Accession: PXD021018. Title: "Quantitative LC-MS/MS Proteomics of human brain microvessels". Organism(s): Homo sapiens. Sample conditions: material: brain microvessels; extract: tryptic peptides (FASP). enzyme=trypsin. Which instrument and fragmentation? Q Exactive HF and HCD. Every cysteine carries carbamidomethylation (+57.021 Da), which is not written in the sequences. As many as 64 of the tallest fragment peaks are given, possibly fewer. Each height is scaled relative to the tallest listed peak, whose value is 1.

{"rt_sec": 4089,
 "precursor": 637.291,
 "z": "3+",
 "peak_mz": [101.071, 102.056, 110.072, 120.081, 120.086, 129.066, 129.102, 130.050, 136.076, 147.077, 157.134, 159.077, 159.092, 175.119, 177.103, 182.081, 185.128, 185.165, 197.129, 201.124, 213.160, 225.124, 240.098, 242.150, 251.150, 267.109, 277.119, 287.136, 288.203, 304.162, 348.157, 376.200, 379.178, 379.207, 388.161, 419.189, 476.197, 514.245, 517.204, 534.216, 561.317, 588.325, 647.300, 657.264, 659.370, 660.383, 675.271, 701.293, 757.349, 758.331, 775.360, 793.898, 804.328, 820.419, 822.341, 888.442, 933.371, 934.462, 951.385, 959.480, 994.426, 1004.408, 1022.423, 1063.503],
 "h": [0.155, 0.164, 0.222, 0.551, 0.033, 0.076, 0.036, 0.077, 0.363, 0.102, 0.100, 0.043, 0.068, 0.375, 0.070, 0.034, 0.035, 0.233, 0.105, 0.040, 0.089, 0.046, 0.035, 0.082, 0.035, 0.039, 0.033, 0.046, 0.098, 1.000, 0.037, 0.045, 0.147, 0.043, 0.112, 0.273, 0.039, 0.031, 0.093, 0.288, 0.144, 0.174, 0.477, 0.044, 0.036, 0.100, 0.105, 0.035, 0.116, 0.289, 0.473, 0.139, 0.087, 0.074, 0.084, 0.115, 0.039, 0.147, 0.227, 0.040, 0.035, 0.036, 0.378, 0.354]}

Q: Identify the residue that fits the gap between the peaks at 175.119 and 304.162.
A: That is a gap of 129.043, so it matches glutamate (E) (residue mass 129.043).

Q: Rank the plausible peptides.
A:
  YSHEGTFEAIQLDDER: 99%

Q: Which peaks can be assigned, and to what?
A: 304.162 y2, 120.081 imm. F, 647.300 y5, 775.360 y6, 1022.423 b9, 175.119 y1, 136.076 imm. Y, 758.331 y6-17, 534.216 y4, 419.189 y3, 951.385 b8, 110.072 imm. H, 102.056 imm. E, 101.071 imm. Q, 379.178 y6-18^2, 757.349 y6-18, 888.442 y7, 388.161 b3, 675.271 b6, 157.134 internal-AI-28, 517.204 b4, 804.328 b7-18, 822.341 b7, 242.150 internal-IQ, 287.136 y2-17, 657.264 b6-18, 159.077 internal-GT, 959.480 y8, 267.109 internal-HE, 476.197 b8^2, 933.371 b8-18, 348.157 internal-FEA, 1004.408 b9-18, 185.128 internal-AI, 994.426 a9, 277.119 internal-FE

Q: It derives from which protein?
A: Collagen alpha-2(VI) chain (COL6A2, P12110), residues 665 to 680.

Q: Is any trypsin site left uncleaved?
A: None.

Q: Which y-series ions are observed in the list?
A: y1, y2, y3, y4, y5, y6, y7 and y8.